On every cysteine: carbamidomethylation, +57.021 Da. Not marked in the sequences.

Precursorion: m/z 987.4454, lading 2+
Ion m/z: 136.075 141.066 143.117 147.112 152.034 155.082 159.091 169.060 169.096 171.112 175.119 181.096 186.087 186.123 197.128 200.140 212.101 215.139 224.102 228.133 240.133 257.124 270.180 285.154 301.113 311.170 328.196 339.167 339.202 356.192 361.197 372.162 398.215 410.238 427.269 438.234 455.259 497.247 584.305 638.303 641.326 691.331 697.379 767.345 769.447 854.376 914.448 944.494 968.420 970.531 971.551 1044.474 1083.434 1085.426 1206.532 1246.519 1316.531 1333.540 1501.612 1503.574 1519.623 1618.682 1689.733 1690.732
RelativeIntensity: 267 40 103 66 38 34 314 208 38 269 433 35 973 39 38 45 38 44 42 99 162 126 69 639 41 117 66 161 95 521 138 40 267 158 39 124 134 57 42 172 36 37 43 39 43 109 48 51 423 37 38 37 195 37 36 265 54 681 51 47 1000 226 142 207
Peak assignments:
  175.119 y1 +R
  361.197 y2 +W
  638.303 y4 +NY
  767.345 y5 +E
  854.376 y6 +S
  968.420 y7 +N
  1246.519 y9 +YD
  1333.540 y10 +S
  1519.623 y11 +W
  1618.682 y12 +V
  1689.733 y13 +A
  186.087 b2 +GQ
  285.154 b3 +V
  356.192 b4 +A
  455.259 b5 +V
  1501.612 y11-H2O
  169.060 b2-NH3
  339.167 b4-NH3
  438.234 b5-NH3
  328.196 a4
  143.117 internal VA-CO
  171.112 internal VA
  200.140 internal QV-CO
  228.133 internal QV
  270.180 internal VAV
  136.075 imm Y
  159.091 imm W
  1690.732 y13 13C
Match: GQVAVWSYDNSENYWR
P(correct): 0.99
Mods: none; Elemental formula: C89H120N24O28; Share of listed intensity explained: 77%; Bond coverage: 12 of 15; Source protein: Uncharacterized protein (PHATRDRAFT_46243, B7G0K2); Protein positions: 447-462; Protein's organism: Phaeodactylum tricornutum; Order not shown by the fragments: G1-Q2, Y8-D9, N13-Y14

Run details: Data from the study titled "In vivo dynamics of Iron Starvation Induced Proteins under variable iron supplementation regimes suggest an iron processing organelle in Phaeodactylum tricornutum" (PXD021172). Origin (species): Phaeodactylum tricornutum. The sample: material: cells. Proteins were cut into peptides with trypsin. Acquisition instrument: Q Exactive Plus.